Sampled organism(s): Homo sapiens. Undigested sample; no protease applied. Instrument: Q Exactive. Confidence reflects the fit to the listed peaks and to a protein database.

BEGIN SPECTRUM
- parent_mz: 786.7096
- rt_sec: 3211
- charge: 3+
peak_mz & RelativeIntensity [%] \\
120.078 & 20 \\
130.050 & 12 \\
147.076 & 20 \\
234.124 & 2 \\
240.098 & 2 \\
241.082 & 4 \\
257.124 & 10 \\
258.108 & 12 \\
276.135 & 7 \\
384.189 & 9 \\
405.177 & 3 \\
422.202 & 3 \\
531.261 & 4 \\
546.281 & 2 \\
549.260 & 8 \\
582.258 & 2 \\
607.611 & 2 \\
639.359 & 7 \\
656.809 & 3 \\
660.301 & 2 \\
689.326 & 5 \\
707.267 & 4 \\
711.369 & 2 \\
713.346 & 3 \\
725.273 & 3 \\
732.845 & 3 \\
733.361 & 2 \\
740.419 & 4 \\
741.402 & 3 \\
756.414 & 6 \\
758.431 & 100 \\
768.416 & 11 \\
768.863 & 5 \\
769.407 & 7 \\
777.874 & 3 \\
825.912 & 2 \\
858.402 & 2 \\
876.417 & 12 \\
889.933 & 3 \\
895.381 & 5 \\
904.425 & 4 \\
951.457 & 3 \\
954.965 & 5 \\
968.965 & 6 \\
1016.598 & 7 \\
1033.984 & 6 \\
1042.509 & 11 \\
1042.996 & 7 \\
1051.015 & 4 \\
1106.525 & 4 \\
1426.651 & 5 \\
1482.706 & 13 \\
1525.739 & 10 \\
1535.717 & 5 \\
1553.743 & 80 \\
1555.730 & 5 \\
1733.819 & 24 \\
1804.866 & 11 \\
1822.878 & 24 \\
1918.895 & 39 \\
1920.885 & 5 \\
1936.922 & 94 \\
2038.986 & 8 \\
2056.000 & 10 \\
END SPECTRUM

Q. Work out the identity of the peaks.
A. 147.08 [y1], 422.20 [y3], 876.42 [y8], 725.27 [b6], 895.38 [b8], 713.35 [b12 2+], 1482.71 [b13], 1553.74 [b14], 825.91 [b15 2+], 1822.88 [b17], 1936.92 [b18], 968.97 [b18 2+], 1042.51 [b19 2+], 1106.53 [b20 2+], 130.05 [y1-NH3], 257.12 [y2-H2O], 258.11 [y2-NH3], 405.18 [y3-NH3], 858.40 [y8-H2O], 707.27 [b6-H2O], 732.85 [b13-H2O 2+], 1535.72 [b14-H2O], 768.86 [b14-NH3 2+], 1733.82 [b16-H2O], 1804.87 [b17-H2O], 1918.90 [b18-H2O], 1033.98 [b19-NH3 2+], 1525.74 [a14], 276.14 [int FQ], 384.19 [int PTAN], 531.26 [int PTANF], 120.08 [immonium F]

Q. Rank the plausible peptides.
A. EIDDHDAVLRFNGAPTANFQQ
Estimated probability: 99%
Could also be: none close

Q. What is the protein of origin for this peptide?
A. Beta-galactoside alpha-2,6-sialyltransferase 1 (ST6GAL1, P15907), residues 201 to 221.

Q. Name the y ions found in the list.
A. y1, y3 and y8.

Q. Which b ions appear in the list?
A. b6, b8, b12, b13, b14, b15, b17, b18, b19 and b20.